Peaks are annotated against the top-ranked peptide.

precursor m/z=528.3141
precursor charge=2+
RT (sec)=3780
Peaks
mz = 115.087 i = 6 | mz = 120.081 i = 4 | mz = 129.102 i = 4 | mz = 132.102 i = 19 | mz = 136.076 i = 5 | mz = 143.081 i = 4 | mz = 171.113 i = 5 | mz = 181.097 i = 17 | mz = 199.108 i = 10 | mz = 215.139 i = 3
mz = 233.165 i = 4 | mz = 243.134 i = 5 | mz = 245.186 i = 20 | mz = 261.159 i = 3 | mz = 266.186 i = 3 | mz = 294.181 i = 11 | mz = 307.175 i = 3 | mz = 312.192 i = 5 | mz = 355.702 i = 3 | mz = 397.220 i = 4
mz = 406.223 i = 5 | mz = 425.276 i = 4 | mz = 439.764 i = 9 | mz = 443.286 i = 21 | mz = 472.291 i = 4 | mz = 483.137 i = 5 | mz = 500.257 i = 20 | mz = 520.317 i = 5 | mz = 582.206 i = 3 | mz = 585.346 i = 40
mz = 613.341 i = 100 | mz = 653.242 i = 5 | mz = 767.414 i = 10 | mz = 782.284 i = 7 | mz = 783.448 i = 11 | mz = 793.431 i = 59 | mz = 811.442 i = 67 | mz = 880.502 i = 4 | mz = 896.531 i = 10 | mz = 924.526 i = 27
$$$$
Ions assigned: 132.102 -> y1+, 171.113 -> int(PT-CO), 181.097 -> int(PT-H2O), 199.108 -> int(PT), 215.139 -> int(TL), 245.186 -> y2+, 294.181 -> int(IPT-H2O), 307.175 -> b5++, 312.192 -> int(IPT), 355.702 -> b6++, 397.220 -> b7-H2O++, 406.223 -> b7++, 425.276 -> y4-H2O+, 443.286 -> y4+, 500.257 -> b4+, 585.346 -> a5+, 613.341 -> b5+, 783.448 -> a7+, 793.431 -> b7-H2O+, 811.442 -> b7+, 896.531 -> a8+, 924.526 -> b8+
Proposed sequence: RQTNIPTLI
Probability correct: 0.99
Other possibilities: none in contention
Modified residues: none
Formula: C46H82N14O14
Monoisotopic mass: 1054.6135 Da
Precursor error: +0.1 ppm
Matched intensity: 84%
Protein: Cleavage stimulation factor subunit 2 (CSTF2, P33240)
Protein positions: 193-201
Protein's organism: Homo sapiens

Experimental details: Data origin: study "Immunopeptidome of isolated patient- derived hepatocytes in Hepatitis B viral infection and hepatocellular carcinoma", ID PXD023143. The sample analysed here came from Homo sapiens. Conditions of this sample: extract: HLA-I bound peptides (immunoprecipitation). The experiment did not involve protease digestion of the sample. How were the spectra acquired? On Orbitrap Fusion Lumos, using HCD.